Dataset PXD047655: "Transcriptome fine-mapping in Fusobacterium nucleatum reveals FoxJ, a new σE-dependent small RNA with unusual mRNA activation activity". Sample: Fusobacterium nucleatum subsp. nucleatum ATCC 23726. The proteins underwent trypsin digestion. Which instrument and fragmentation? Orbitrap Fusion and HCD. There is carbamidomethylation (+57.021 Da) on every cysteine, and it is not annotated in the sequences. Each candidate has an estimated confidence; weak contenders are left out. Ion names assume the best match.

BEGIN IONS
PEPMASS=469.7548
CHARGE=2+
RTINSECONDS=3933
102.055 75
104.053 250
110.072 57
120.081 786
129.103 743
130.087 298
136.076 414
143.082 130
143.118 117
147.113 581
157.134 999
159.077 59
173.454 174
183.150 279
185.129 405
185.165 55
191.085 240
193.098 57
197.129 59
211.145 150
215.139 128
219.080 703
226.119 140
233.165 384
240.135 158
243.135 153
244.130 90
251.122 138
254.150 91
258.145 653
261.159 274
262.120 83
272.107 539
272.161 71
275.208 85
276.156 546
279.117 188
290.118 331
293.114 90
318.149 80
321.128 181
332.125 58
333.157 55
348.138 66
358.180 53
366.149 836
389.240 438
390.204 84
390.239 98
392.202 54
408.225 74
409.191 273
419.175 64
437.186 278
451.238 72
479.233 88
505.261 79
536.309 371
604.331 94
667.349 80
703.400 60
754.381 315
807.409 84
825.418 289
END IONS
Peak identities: a(2)+ = 157.134 | int. SMF = 366.149 | Imm-F = 120.081 | y(1)-H2O+ = 129.103 | int. SM = 219.080 | y(2)-H2O+ = 258.145 | y(1)+ = 147.113 | y(2)+ = 276.156 | int. ASM-H2O = 272.107 | y(3)+ = 389.240 | b(2)+ = 185.129 | int. FI-CO = 233.165 | y(4)+ = 536.309 | int. ASM = 290.118 | y(6)+ = 754.381 | y(1)-NH3+ = 130.087 | y(7)+ = 825.418 | int. ASMF = 437.186 | int. FI = 261.159 | Imm-M = 104.053 | int. SM-CO = 191.085 | int. MF = 279.117 | int. IE = 243.135 | int. MF-CO = 251.122 | int. IE-CO = 215.139 | b(3)-H2O+ = 254.150 | int. SMFI = 479.233 | int. FIE = 390.204 | y(7)-H2O+ = 807.409 | y(5)+ = 667.349 | Imm-E = 102.055 | b(3)+ = 272.161 | int. SMF-H2O = 348.138 | int. AS = 159.077 | int. MFI = 392.202
Possible identities:
  IASMFIEK	99%
Modified residues: none; Molecular formula: C43H71N9O12S; Theoretical neutral mass: 937.4943 Da; Precursor error: +0.8 ppm; Matched intensity: 77%; From protein: Peptidase, S41 family (ctpA, D5RD53); Residues: 265-272; Organism: Fusobacterium nucleatum; Precursor neutral mass: 937.495 Da